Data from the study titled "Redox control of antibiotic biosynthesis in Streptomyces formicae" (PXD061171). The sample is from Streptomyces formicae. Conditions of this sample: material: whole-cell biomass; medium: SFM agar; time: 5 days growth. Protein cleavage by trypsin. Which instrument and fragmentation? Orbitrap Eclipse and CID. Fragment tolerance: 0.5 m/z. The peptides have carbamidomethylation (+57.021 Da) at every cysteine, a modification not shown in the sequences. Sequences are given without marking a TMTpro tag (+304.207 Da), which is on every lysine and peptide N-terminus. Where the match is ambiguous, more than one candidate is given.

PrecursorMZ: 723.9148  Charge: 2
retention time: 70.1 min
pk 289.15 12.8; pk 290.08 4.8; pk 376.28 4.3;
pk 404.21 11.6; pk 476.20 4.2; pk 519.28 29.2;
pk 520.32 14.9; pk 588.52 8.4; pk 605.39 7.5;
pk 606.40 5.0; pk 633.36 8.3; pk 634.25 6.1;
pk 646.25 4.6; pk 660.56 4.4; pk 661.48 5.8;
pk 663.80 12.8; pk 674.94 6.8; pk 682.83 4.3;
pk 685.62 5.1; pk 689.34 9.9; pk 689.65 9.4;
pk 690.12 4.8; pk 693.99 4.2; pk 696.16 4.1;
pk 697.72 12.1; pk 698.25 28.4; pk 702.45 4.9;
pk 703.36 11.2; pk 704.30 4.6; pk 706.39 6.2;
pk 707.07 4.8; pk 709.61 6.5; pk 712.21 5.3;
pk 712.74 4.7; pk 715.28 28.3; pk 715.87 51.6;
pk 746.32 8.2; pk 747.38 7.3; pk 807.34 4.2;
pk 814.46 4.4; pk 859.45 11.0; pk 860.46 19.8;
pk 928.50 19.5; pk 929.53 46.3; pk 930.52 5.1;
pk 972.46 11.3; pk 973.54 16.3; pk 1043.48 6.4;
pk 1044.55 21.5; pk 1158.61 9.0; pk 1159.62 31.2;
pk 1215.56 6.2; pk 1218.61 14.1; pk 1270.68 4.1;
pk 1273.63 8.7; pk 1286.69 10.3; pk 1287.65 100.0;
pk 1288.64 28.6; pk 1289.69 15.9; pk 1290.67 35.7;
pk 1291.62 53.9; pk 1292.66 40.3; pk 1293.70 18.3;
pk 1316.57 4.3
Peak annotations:
289.15	y2 +NR
814.46	y7
928.50	y8 +N
1043.48	y9 +D
404.21	b1 +V
519.28	b2 +D
633.36	b3 +N
746.32	b4 +L
859.45	b5 +I
972.46	b6 +I
1158.61	b8 +GE
376.28	a1
605.39	a3
715.87	precursor-17^2+
Call: VDNLIIGENR (confidence 85%)
Modified residues: only the fixed ones | Formula: C56[13C]7H108N16[15N]2O20 | Monoisotopic mass: 1445.8163 Da | Bonds covered: 7 of 9 | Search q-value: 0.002 | Source protein: Uncharacterized protein (KY5_4213, A0A291QBZ8) | Species: Streptomyces formicae | Measured neutral mass: 1445.815 Da | Peptide ends: one end was not made by the enzyme